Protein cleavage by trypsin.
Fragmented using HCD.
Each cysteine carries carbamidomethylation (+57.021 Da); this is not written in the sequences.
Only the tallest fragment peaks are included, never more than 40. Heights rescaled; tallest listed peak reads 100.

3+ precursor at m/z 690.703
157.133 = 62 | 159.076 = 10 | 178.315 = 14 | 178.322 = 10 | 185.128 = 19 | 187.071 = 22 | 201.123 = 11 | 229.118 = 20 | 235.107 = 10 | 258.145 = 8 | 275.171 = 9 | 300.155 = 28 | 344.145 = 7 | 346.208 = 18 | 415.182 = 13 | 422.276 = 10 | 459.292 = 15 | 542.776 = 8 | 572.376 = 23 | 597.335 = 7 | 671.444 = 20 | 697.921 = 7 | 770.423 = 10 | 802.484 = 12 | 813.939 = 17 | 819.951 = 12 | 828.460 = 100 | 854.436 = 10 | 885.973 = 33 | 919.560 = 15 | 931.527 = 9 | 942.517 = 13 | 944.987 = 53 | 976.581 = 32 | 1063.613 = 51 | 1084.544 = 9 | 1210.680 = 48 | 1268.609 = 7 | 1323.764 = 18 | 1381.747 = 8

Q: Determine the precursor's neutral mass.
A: Computed: 2069.087 Da. Method: (m/z − 1.00728) × 3.

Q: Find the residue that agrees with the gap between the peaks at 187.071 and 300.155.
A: The spacing comes out at 113.084. That corresponds to leucine or isoleucine (L/I), residue mass 113.084.

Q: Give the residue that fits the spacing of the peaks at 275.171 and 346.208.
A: A residue mass of 71.037, that of alanine (A), matches the observed gap of 71.037.

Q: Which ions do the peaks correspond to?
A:
275.171 → y2 +QK
346.208 → y3 +A
459.292 → y4 +L
572.376 → y5 +L
671.444 → y6 +V
802.484 → y7 +M
931.527 → y8 +E
828.460 → y14²⁺
885.973 → y15²⁺ +D
942.517 → y16²⁺ +L
187.071 → b2 +AD
300.155 → b3 +L
415.182 → b4 +D
1268.609 → b11
258.145 → y2-NH3
819.951 → y14-NH3²⁺
854.436 → b15-NH3²⁺
159.076 → a2
201.123 → internal DL-CO
229.118 → internal DL
344.145 → internal DLD
597.335 → internal PTRLE

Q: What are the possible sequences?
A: ADLDPTRLEQEMVLLAQK (prob. 99%)
Probably co-isolated: AIDFSSELFSGPTSLVFKK, 3+, precursor 691.70. Ions: b2 185.128, y3 422.276, y8 919.560, y9 976.581, y10 1063.613, y11 1210.680, y12 1323.764